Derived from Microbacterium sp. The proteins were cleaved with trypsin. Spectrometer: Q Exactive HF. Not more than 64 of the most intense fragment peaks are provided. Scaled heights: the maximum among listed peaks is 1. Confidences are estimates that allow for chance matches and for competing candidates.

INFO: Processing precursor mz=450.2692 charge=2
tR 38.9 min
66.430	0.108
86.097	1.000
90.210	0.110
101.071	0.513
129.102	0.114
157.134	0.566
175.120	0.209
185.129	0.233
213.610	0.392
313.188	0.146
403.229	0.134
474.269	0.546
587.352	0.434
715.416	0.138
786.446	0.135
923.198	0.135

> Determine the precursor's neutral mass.
Neutral mass: 898.524 Da; formula: (m/z − 1.00728) × 2.

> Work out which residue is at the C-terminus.
R, that is, arginine.

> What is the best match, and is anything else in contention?
LAQLAVER - 99%

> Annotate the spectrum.
175.120 -> y1 | 403.229 -> y3 | 474.269 -> y4 | 587.352 -> y5 | 715.416 -> y6 | 786.446 -> y7 | 185.129 -> b2 | 313.188 -> b3 | 157.134 -> a2 | 86.097 -> imm(L/I) | 101.071 -> imm(Q)